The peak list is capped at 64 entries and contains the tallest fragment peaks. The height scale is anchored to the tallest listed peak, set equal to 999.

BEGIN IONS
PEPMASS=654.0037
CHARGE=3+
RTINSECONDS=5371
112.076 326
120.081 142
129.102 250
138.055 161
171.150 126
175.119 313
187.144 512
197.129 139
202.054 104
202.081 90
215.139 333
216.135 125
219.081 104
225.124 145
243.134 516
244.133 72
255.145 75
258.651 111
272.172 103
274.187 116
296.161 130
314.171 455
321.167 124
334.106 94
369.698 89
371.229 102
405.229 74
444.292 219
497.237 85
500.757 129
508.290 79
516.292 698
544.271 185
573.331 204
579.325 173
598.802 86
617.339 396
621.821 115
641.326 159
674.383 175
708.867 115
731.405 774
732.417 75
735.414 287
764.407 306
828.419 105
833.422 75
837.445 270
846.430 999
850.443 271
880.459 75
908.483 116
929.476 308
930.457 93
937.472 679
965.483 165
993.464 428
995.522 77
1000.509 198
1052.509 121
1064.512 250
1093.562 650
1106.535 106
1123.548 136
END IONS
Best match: SKAQEPPVASNSFTPFPR (confident, 99%)
Elemental formula: C88H134N24O27
Explained intensity: 29%
Cleavages seen: 12 of 17
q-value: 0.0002
Measured neutral mass: 1958.989 Da
Termini: one end was not made by the enzyme
Fragment matches: 120.081 immonium F, 175.119 y1, 216.135 b2, 255.145 y2-NH3, 258.651 y4++, 272.172 y2, 321.167 b6++, 369.698 b7++, 516.292 y4, 544.271 b5, 598.802 b12++, 617.339 y5, 641.326 b6, 708.867 y13++, 764.407 y6, 828.419 y15-H2O++, 833.422 y7-H2O, 837.445 b8, 908.483 b9, 965.483 y8, 995.522 b10, 1052.509 y9, 1106.535 y10-NH3, 1123.548 y10

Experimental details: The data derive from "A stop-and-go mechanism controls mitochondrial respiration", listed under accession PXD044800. The analysed material came from Saccharomyces cerevisiae. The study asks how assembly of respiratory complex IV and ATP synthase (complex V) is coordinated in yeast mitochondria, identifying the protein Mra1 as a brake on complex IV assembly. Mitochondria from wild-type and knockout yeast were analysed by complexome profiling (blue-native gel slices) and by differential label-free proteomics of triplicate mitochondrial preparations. Sample conditions: material: mitochondria. enzyme=trypsin. Analysis was carried out on Orbitrap Exploris 480.